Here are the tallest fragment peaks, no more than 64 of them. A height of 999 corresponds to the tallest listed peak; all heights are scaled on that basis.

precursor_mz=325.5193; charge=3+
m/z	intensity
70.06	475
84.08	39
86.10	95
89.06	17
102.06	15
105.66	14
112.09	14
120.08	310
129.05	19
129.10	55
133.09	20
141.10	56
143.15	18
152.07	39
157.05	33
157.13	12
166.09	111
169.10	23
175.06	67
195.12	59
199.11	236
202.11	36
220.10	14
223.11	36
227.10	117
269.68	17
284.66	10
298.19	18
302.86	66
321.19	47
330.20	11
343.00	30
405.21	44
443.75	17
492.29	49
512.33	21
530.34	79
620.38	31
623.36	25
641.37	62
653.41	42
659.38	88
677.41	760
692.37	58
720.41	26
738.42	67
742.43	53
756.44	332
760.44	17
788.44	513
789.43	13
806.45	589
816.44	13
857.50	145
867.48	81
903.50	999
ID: APEGKRLGF (0.99)
Modified residues: none | Molecular formula: C44H71N13O12 | Backbone bonds with an ion: 7 of 8 | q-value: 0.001 | Protein's organism: Homo sapiens | Observed mass: 973.536 Da
Peak identities:
  166.09 y1
  223.11 y2
  492.29 y4
  620.38 y5
  677.41 y6
  806.45 y7
  903.50 y8
  169.10 b2
  788.44 y7-H2O
  789.43 y7-NH3
  443.75 y8-NH3++
  141.10 a2
  199.11 PE-CO internal
  227.10 PE internal
  84.08 immonium K-NH3
  86.10 immonium L/I
  102.06 immonium E
  112.09 immonium R-NH3
  120.08 immonium F

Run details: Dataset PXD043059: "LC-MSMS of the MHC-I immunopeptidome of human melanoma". The biological source of the sample is Homo sapiens. The sample: extract: MHC class I immunoprecipitated peptides. The peptides under study were measured in the absence of a protease digestion step. Spectra were acquired on orbitrap.